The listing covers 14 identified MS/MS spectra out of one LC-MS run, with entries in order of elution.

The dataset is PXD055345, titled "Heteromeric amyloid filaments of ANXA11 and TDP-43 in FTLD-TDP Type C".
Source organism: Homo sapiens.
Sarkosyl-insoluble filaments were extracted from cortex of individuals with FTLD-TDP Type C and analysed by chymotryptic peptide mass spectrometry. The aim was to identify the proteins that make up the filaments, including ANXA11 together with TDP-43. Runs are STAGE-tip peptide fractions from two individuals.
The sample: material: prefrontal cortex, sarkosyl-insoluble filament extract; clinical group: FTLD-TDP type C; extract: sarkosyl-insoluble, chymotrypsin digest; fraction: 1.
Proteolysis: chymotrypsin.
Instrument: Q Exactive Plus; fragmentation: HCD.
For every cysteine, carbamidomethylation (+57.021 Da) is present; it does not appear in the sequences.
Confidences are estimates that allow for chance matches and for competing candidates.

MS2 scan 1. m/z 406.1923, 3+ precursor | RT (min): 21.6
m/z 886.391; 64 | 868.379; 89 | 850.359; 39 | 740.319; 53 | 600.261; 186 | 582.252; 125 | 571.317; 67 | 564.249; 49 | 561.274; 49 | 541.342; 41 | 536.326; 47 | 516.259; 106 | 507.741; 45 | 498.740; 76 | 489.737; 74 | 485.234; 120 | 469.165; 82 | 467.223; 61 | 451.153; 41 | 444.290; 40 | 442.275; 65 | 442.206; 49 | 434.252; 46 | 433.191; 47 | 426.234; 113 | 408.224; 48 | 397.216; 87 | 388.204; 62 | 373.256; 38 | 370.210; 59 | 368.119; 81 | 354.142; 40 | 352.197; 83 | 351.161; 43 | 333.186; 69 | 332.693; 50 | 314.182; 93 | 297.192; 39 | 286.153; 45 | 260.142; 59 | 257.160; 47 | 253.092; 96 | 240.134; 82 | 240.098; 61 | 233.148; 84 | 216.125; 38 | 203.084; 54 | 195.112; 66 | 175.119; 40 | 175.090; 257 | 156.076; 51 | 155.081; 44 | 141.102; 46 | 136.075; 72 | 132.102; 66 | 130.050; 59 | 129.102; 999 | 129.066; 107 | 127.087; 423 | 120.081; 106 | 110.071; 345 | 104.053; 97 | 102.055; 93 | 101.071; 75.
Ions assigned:
y(1)+	132.102
y(2)+	233.148
y(3)+	370.210
y(4)+	485.234
y(5)+	600.261
y(6)++	351.161
y(9)+	886.391
y(10)++	507.741
b(2)+	203.084
b(4)+	388.204
b(6)+	516.259
y(3)-H2O+	352.197
y(4)-H2O+	467.223
y(5)-H2O+	582.252
y(7)-H2O+	740.319
y(9)-H2O+	868.379
y(10)-H2O++	498.740
b(5)-NH3+	442.206
a(2)+	175.090
internal KGA	257.160
internal KGAG	314.182
internal DHT	354.142
internal DDH	368.119
internal TDDH	469.165
imm(M)	104.053
imm(H)	110.071
Proposed sequence: AMKGAGTDDHTL (near certain, 99%)
Calculated monoisotopic mass: 1215.5554 Da | Protein match: Annexin A5 (ANXA5, P08758) | Precursor neutral mass: 1215.555 Da

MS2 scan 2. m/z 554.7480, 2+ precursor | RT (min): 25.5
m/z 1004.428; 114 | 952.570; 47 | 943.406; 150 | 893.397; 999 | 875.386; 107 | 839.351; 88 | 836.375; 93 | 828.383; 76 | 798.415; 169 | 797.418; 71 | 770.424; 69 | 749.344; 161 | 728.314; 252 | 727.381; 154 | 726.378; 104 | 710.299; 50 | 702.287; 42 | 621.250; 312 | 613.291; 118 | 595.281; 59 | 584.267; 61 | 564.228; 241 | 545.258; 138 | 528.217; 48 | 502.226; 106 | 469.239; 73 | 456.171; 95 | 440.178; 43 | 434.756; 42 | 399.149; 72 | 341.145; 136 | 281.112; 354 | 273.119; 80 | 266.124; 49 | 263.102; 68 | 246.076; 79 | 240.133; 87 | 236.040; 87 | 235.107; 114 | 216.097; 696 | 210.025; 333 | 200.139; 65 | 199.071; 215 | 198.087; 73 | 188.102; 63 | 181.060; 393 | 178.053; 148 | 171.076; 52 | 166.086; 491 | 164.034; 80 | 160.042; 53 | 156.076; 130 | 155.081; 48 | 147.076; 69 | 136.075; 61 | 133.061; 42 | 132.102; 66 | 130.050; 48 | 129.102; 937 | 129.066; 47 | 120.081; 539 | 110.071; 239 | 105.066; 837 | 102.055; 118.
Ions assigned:
y(1)+	166.086
y(2)+	281.112
y(5)+	564.228
y(6)+	621.250
y(7)+	749.344
y(8)+	836.375
y(9)+	893.397
b(2)+	216.097
b(3)+	273.119
b(9)+	828.383
b(10)+	943.406
y(2)-H2O+	263.102
y(9)-H2O+	875.386
y(10)-NH3+	1004.428
y(10)-H2O++	502.226
b(2)-H2O+	198.087
b(2)-NH3+	199.071
a(2)+	188.102
internal GP	155.081
internal GPGE	341.145
internal PGED	399.149
imm(E)	102.055
imm(F)	120.081
Proposed sequence: SQGSKGPGEDF (near certain, 99%)
Calculated monoisotopic mass: 1107.4833 Da | Protein match: Prostaglandin-H2 D-isomerase (PTGDS, P41222) | Precursor neutral mass: 1107.481 Da

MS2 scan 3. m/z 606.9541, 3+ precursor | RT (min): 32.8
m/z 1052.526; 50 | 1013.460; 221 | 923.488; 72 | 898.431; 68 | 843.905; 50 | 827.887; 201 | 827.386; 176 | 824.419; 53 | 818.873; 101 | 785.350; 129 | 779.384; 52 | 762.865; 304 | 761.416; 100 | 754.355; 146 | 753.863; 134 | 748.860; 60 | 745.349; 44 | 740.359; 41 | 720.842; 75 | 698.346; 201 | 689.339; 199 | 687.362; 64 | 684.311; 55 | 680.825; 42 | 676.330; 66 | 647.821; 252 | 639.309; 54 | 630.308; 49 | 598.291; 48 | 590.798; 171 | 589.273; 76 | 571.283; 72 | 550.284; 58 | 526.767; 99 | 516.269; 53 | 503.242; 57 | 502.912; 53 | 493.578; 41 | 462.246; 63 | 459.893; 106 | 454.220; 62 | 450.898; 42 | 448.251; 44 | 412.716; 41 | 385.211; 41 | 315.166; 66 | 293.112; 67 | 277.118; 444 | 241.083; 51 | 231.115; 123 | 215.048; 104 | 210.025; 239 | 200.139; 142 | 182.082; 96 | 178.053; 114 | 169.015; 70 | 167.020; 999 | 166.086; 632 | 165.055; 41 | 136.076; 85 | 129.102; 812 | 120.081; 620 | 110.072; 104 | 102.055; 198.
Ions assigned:
y(1)+	166.086
b(5)+	687.362
b(6)+	824.419
b(6)++	412.716
b(7)+	923.488
b(7)++	462.246
b(8)+	1052.526
b(8)++	526.767
b(9)++	590.798
b(10)++	647.821
b(11)++	698.346
b(12)++	762.865
b(13)++	827.386
y(2)-H2O+	277.118
b(10)-NH3++	639.309
b(11)-H2O++	689.339
b(12)-H2O++	753.863
b(12)-NH3++	754.355
b(13)-NH3++	818.873
imm(E)	102.055
imm(H)	110.072
imm(F)	120.081
b(13)++ isotope	827.887
Proposed sequence: RCKIEHVEQNTEEF (near certain, 99%)
Calculated monoisotopic mass: 1817.8366 Da | Protein match: Protein mono-ADP-ribosyltransferase PARP4 (PARP4, Q9UKK3) | Precursor neutral mass: 1817.840 Da
Probably mixed in: AKDLTKTCEF/2 at m/z 606.80, with b(2)+ 200.139, b(3)+ 315.166, y(6)+ 785.350, y(7)+ 898.431, y(8)+ 1013.460

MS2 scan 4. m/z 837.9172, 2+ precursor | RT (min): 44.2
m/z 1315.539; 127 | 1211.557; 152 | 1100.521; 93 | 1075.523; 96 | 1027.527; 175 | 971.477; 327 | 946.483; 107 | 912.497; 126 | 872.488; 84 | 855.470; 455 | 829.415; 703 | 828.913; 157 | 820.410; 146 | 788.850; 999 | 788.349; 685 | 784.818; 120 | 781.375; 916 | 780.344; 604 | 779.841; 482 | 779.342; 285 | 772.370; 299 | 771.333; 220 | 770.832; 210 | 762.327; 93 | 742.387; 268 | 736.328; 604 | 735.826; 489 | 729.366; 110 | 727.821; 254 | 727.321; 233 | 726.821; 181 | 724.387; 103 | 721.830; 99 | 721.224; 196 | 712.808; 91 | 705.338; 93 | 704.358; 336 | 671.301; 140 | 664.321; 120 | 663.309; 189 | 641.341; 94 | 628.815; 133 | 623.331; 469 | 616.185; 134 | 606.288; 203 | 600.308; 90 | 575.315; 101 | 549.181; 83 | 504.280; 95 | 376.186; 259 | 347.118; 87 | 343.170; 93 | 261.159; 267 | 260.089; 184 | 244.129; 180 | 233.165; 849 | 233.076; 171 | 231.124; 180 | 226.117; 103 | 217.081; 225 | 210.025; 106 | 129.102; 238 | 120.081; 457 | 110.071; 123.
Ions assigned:
y(5)+	575.315
y(6)+	704.358
y(8)+	946.483
y(9)+	1075.523
b(3)+	343.170
b(5)+	600.308
b(8)+	971.477
b(9)+	1100.521
b(10)++	628.815
b(13)++	772.370
precursor-H2O++	828.913
Proposed sequence: GREKEELEERASEL (near certain, 99%)
Calculated monoisotopic mass: 1673.8220 Da | Protein match: F-box only protein 41 (FBXO41, Q8TF61) | Precursor neutral mass: 1673.820 Da

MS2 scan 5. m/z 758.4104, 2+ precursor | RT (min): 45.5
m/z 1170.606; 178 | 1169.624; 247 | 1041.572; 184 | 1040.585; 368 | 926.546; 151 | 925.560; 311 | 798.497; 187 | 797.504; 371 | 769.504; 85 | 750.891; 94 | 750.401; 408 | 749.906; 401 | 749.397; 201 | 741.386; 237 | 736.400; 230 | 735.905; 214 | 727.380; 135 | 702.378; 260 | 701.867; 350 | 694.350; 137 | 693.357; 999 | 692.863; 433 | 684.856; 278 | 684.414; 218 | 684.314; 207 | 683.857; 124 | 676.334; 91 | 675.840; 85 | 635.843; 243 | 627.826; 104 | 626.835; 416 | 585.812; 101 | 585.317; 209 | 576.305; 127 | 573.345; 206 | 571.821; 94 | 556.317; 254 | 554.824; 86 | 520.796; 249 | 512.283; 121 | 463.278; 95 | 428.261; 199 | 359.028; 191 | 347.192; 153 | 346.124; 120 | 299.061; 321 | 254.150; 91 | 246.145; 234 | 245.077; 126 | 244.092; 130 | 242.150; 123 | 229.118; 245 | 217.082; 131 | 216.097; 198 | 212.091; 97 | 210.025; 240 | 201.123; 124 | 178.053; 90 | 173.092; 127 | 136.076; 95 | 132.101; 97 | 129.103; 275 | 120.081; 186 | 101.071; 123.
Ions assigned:
y(1)+	132.101
y(2)+	246.145
y(3)+	347.192
b(2)+	173.092
b(4)+	428.261
b(5)+	556.317
b(6)+	684.414
b(7)+	797.504
b(8)+	925.560
b(8)++	463.278
b(9)+	1040.585
b(9)++	520.796
b(10)+	1169.624
b(10)++	585.317
b(11)++	635.843
b(12)++	692.863
y(2)-NH3+	229.118
b(3)-H2O+	254.150
b(9)-NH3++	512.283
b(10)-H2O++	576.305
b(11)-H2O++	626.835
b(12)-H2O++	683.857
a(7)+	769.504
precursor-H2O++	749.397
internal TV	201.123
internal TN	216.097
internal DE-CO	217.082
internal LQ	242.150
internal QD	244.092
internal DE	245.077
internal DET	346.124
imm(Q)	101.071
Proposed sequence: ATVRQKLQDETNL (near certain, 99%)
Calculated monoisotopic mass: 1514.8053 Da | Protein match: Glial fibrillary acidic protein (GFAP, P14136) | Precursor neutral mass: 1514.806 Da

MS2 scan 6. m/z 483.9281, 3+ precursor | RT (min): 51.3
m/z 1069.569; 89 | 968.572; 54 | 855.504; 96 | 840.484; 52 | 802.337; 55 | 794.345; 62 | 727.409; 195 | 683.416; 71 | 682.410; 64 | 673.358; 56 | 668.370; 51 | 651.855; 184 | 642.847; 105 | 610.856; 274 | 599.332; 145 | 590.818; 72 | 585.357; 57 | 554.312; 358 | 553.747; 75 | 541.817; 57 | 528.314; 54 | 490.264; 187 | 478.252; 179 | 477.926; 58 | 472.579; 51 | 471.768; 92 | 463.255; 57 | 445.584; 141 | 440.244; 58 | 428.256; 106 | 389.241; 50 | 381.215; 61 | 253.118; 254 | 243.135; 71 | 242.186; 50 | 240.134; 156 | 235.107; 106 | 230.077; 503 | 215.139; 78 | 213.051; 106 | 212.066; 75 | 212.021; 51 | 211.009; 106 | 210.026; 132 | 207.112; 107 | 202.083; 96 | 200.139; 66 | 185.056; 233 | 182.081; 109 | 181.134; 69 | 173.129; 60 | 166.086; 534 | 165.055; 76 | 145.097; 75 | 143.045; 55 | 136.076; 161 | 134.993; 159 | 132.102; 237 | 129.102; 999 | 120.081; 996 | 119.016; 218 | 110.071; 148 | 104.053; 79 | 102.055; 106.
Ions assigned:
y(1)+	166.086
y(2)+	253.118
y(3)+	381.215
y(8)++	490.264
y(9)++	554.312
y(10)++	610.856
y(11)+++	445.584
b(2)+	230.077
b(9)+	1069.569
b(10)++	599.332
b(11)++	642.847
y(2)-H2O+	235.107
b(2)-H2O+	212.066
b(2)-NH3+	213.051
b(10)-NH3++	590.818
a(2)+	202.083
precursor-H2O+++	477.926
precursor-NH3+++	478.252
internal LK	242.186
imm(E)	102.055
imm(F)	120.081
Proposed sequence: DNLKVRDVEKSF (near certain, 99%)
Calculated monoisotopic mass: 1448.7623 Da | Protein match: Dynamin-3 (DNM3, Q9UQ16) | Precursor neutral mass: 1448.762 Da

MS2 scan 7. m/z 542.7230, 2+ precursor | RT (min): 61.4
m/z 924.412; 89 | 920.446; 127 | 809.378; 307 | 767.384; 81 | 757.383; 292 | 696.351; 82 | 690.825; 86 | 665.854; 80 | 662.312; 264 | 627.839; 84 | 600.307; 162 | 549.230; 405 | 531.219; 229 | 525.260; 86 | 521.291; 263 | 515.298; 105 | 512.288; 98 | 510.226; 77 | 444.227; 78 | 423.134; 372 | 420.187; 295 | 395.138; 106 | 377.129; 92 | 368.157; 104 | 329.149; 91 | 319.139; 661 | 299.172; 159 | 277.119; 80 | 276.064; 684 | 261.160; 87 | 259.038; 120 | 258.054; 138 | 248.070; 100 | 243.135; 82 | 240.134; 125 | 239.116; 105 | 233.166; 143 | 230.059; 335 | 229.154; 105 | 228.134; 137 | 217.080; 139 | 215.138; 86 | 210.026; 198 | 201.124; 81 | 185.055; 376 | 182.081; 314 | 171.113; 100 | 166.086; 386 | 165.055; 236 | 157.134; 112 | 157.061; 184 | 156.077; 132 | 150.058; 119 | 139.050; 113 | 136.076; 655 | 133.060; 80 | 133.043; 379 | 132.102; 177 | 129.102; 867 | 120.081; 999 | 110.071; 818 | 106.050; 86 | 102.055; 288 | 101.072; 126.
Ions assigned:
y(1)+	182.081
y(2)+	319.139
y(3)+	420.187
y(4)+	549.230
y(5)+	662.312
y(6)+	809.378
y(7)+	924.412
b(2)+	276.064
b(3)+	423.134
y(4)-H2O+	531.219
b(2)-H2O+	258.054
a(1)+	133.043
a(2)+	248.070
a(3)+	395.138
internal IE-CO	215.138
internal FI-CO	233.166
internal TH	239.116
internal IE	243.135
internal FI	261.160
internal ETH	368.157
imm(E)	102.055
imm(H)	110.071
imm(F)	120.081
imm(Y)	136.076
Proposed sequence: CDFIETHY (near certain, 99%)
Calculated monoisotopic mass: 1083.4331 Da | Protein match: Ferritin heavy chain (FTH1, P02794) | Precursor neutral mass: 1083.431 Da

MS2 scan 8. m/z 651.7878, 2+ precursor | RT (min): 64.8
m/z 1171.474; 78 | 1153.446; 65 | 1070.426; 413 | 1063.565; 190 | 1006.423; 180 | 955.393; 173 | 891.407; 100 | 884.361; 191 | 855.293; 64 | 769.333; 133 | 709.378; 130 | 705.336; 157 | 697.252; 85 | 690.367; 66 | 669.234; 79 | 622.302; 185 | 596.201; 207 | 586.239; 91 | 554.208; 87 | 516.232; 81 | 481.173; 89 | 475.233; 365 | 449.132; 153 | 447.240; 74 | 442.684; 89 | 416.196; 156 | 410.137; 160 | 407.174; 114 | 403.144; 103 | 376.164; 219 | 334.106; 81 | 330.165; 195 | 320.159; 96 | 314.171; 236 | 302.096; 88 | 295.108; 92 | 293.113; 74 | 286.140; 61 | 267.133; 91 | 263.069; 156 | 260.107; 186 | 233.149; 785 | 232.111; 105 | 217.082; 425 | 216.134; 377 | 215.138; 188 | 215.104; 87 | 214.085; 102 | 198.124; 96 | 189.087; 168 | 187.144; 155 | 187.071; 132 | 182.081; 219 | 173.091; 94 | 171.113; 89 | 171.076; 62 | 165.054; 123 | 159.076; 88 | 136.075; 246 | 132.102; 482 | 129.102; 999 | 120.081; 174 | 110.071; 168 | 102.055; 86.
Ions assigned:
y(1)+	132.102
y(2)+	233.149
b(2)+	216.134
b(3)+	376.164
b(4)+	475.233
b(5)+	622.302
b(6)+	769.333
b(7)+	884.361
b(7)++	442.684
b(8)+	955.393
b(9)+	1070.426
b(10)+	1171.474
b(10)++	586.239
y(2)-H2O+	215.138
y(3)-H2O+	330.165
y(5)-H2O+	516.232
b(2)-H2O+	198.124
b(6)-CH4SO+	705.336
b(8)-CH4SO+	891.407
b(9)-CH4SO+	1006.423
a(4)+	447.240
internal DAD	302.096
internal M(+15.99)DA	334.106
internal DADT	403.144
internal CVF	407.174
internal FM(+15.99)D	410.137
internal M(+15.99)DAD	449.132
internal FM(+15.99)DA	481.173
internal CVFM(+15.99)	554.208
imm(F)	120.081
Proposed sequence: SKCVFM(+15.99)DADTL (near certain, 99%)
Calculated monoisotopic mass: 1301.5632 Da | Protein match: Glycogenin-1 (GYG1, P46976) | Precursor neutral mass: 1301.561 Da

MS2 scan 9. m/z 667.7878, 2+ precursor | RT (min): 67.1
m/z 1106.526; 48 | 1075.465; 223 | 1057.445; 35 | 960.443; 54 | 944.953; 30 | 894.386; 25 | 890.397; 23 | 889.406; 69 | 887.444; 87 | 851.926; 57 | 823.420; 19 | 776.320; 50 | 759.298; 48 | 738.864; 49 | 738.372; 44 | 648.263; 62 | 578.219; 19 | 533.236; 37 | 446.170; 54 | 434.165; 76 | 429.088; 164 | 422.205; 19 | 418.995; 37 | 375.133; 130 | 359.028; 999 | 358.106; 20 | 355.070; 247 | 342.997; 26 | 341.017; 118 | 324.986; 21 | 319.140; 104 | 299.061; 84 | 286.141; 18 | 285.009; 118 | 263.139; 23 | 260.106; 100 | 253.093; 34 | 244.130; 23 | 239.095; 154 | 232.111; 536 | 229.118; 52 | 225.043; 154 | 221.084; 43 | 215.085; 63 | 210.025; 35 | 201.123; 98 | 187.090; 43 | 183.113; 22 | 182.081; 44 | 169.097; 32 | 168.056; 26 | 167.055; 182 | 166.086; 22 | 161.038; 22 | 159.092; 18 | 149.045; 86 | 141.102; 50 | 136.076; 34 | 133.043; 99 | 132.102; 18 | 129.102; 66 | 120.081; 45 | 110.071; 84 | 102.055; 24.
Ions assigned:
y(1)+	182.081
y(2)+	319.140
y(3)+	434.165
y(4)+	533.236
y(5)+	648.263
y(6)+	776.320
y(7)+	889.406
y(8)+	960.443
y(9)+	1075.465
b(2)+	260.106
b(3)+	375.133
b(4)+	446.170
y(6)-NH3+	759.298
a(1)+	133.043
a(2)+	232.111
internal VDA	286.141
imm(H)	110.071
imm(Y)	136.076
Proposed sequence: CVDALQDVDHY (near certain, 99%)
Calculated monoisotopic mass: 1333.5609 Da | Protein match: Lipopolysaccharide-induced tumor necrosis factor-alpha factor (LITAF, Q99732) | Precursor neutral mass: 1333.561 Da

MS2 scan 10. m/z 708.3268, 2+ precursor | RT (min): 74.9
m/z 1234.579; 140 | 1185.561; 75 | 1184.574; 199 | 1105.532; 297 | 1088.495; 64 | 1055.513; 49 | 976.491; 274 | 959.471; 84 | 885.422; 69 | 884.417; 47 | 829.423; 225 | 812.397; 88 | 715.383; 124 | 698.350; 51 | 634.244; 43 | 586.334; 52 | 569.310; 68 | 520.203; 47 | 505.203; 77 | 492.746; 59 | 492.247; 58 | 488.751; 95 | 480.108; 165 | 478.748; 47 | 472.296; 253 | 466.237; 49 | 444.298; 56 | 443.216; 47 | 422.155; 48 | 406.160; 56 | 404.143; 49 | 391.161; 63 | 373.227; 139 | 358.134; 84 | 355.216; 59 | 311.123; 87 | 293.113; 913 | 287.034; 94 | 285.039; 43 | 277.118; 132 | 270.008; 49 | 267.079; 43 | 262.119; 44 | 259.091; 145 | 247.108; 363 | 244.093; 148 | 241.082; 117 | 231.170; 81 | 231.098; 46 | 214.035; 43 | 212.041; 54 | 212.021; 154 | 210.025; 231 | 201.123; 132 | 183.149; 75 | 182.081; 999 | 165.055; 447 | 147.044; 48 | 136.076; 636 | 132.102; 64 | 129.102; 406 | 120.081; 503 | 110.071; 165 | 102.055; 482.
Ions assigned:
y(1)+	182.081
y(2)+	311.123
b(3)+	373.227
b(4)+	472.296
b(5)+	586.334
b(6)+	715.383
b(7)+	829.423
b(8)+	976.491
b(8)++	488.751
b(9)+	1105.532
b(10)+	1234.579
y(2)-H2O+	293.113
y(3)-H2O+	422.155
b(3)-H2O+	355.216
b(5)-NH3+	569.310
b(6)-NH3+	698.350
b(7)-NH3+	812.397
b(8)-NH3+	959.471
a(4)+	444.298
internal EE-CO	231.098
internal EE-H2O	241.082
internal NE	244.093
internal EE	259.091
internal NF	262.119
internal FE	277.118
internal NEN	358.134
internal ENF	391.161
internal FEE	406.160
internal NENF	505.203
internal ENFE	520.203
imm(E)	102.055
imm(F)	120.081
imm(Y)	136.076
Proposed sequence: KMLVNENFEEY (near certain, 99%)
Calculated monoisotopic mass: 1414.6439 Da | Protein match: Retinol-binding protein 1 (RBP1, P09455) | Precursor neutral mass: 1414.639 Da

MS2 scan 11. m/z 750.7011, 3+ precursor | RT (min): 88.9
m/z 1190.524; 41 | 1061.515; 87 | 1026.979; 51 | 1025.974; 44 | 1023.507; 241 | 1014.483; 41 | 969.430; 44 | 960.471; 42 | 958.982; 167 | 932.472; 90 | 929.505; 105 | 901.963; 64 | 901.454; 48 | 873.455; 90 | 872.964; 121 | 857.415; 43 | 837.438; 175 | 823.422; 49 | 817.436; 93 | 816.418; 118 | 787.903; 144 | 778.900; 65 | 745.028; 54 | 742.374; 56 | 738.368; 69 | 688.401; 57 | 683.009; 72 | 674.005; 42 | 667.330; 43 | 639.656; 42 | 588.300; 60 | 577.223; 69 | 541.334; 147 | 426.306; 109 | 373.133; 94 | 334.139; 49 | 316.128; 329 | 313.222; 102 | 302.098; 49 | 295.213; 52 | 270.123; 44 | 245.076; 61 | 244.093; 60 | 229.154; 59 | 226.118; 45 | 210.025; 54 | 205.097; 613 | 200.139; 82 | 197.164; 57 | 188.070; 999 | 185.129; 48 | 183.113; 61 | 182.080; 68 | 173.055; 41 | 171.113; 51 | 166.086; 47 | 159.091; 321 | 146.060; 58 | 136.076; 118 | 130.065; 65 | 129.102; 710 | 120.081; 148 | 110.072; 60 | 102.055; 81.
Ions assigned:
y(1)+	205.097
y(2)+	334.139
y(5)+	577.223
y(11)+	1190.524
y(17)++	969.430
y(18)++	1025.974
b(2)+	200.139
b(3)+	313.222
b(4)+	426.306
b(5)+	541.334
b(6)+	688.401
b(7)+	817.436
b(8)+	932.472
b(10)++	588.300
b(13)++	738.368
b(14)++	787.903
b(15)++	837.438
b(16)++	872.964
b(18)++	958.982
b(19)++	1023.507
y(2)-H2O+	316.128
b(2)-NH3+	183.113
b(3)-H2O+	295.213
b(14)-H2O++	778.900
precursor-NH3+++	745.028
internal VA	171.113
internal DG	173.055
internal AL	185.129
internal AGD	244.093
internal ED	245.076
internal GDE	302.098
internal AGDE	373.133
imm(E)	102.055
imm(F)	120.081
imm(W)	159.091
Proposed sequence: KALLDFEDKDGDKVVAGDEW (near certain, 99%)
Calculated monoisotopic mass: 2249.0852 Da | Protein match: Major vault protein (MVP, Q14764) | Precursor neutral mass: 2249.081 Da

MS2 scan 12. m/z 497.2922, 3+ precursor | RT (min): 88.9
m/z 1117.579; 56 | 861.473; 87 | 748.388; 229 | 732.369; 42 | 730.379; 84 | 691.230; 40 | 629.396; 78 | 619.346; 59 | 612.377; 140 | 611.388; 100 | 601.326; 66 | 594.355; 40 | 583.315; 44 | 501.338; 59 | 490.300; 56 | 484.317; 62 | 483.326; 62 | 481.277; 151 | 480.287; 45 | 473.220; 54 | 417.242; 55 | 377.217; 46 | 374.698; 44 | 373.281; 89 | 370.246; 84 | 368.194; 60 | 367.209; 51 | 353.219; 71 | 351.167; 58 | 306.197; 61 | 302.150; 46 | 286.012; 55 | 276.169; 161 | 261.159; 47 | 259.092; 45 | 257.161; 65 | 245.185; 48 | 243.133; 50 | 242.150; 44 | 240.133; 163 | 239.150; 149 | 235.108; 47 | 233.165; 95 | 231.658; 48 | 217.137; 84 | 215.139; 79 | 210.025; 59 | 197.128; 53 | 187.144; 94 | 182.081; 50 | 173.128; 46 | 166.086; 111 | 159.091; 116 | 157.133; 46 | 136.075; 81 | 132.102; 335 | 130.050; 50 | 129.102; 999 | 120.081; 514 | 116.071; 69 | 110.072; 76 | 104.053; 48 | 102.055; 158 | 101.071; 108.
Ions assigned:
y(1)+	132.102
y(2)+	245.185
y(3)+	373.281
y(3)++	187.144
y(4)+	501.338
y(5)+	629.396
b(2)+	276.169
b(3)+	377.217
b(4)+	490.300
b(5)+	619.346
b(6)+	748.388
b(6)++	374.698
b(7)+	861.473
b(9)+	1117.579
y(4)-H2O+	483.326
y(4)-NH3+	484.317
y(5)-NH3+	612.377
b(5)-H2O+	601.326
b(6)-H2O+	730.379
internal QKI	370.246
internal TIEE	473.220
imm(Q)	101.071
imm(E)	102.055
imm(F)	120.081
Proposed sequence: FKTIEELQQKIL (near certain, 99%)
Calculated monoisotopic mass: 1488.8552 Da | Precursor neutral mass: 1488.855 Da

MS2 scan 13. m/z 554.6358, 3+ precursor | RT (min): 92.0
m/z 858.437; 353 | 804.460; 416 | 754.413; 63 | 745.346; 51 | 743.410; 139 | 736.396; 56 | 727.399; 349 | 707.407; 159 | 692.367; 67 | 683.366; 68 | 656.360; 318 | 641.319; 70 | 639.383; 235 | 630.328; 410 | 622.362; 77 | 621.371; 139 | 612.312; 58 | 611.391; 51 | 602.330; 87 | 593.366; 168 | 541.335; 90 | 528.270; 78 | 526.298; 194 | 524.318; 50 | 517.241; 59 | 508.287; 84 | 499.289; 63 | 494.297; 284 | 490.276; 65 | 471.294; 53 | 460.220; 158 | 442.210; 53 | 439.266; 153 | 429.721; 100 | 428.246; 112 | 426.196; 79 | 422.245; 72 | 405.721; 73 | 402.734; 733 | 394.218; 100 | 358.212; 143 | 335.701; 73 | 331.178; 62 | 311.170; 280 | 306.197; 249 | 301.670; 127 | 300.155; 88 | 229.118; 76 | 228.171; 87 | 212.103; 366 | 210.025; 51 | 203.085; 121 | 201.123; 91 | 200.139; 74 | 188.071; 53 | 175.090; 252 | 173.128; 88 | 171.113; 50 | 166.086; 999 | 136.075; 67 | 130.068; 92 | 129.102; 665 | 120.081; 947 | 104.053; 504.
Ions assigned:
y(1)+	166.086
y(4)+	494.297
y(5)+	593.366
y(6)+	707.407
y(7)+	804.460
y(7)++	402.734
b(2)+	203.085
b(3)+	331.178
b(4)+	460.220
b(5)+	517.241
b(6)+	630.328
b(7)+	743.410
b(8)+	858.437
b(8)++	429.721
b(13)++	692.367
y(7)-NH3++	394.218
b(4)-H2O+	442.210
b(6)-H2O+	612.312
b(13)-H2O++	683.366
a(2)+	175.090
a(6)+	602.330
internal GL	171.113
internal SI-CO	173.128
internal AK	200.139
internal SI	201.123
internal PN	212.103
internal VK	228.171
internal LD	229.118
internal EGL	300.155
internal PNV	311.170
internal DPNV	426.196
internal PNVK	439.266
internal PNVKS	526.298
internal PNVKSI	639.383
imm(M)	104.053
imm(F)	120.081
Proposed sequence: MAKEGLLDPNVKSIF (near certain, 99%)
Calculated monoisotopic mass: 1660.8858 Da | Protein match: ERI1 exoribonuclease 3 (ERI3, O43414) | Precursor neutral mass: 1660.886 Da

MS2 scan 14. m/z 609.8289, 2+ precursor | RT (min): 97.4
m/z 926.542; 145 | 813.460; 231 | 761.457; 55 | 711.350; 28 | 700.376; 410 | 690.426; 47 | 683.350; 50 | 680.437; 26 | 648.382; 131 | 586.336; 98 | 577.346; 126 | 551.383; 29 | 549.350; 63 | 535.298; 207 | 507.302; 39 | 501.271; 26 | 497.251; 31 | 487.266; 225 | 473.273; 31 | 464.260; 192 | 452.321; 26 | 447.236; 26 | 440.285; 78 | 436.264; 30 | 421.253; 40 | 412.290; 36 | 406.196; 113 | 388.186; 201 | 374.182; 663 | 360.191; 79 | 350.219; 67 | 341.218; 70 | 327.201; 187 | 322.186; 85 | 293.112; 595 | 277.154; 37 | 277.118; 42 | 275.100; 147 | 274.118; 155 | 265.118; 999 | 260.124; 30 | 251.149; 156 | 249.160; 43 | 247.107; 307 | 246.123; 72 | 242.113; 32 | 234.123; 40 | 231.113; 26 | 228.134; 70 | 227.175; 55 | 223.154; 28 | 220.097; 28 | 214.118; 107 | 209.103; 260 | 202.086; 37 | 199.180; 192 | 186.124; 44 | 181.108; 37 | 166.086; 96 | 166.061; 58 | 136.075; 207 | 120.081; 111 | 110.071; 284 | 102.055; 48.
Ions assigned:
y(1)+	166.086
y(3)+	374.182
y(4)+	487.266
y(5)+	586.336
y(6)+	700.376
y(7)+	813.460
y(8)+	926.542
b(2)+	293.112
b(3)+	406.196
y(6)-NH3+	683.350
b(2)-H2O+	275.100
b(3)-H2O+	388.186
b(4)-H2O+	501.271
a(1)+	102.055
a(2)+	265.118
internal HA-CO	181.108
internal NV-CO	186.124
internal LI-CO	199.180
internal HA	209.103
internal NV	214.118
internal IH-CO	223.154
internal LI	227.175
internal IN	228.134
internal YL-CO	249.160
internal IH	251.149
internal YL	277.154
internal IHA	322.186
internal INV	327.201
internal LIN	341.218
internal VIH	350.219
internal VIHA	421.253
internal LINV	440.285
internal NVIH	464.260
imm(H)	110.071
imm(F)	120.081
imm(Y)	136.075
Proposed sequence: EYLINVIHAF (near certain, 99%)
Calculated monoisotopic mass: 1217.6445 Da | Protein match: Myelin proteolipid protein (PLP1, P60201) | Precursor neutral mass: 1217.643 Da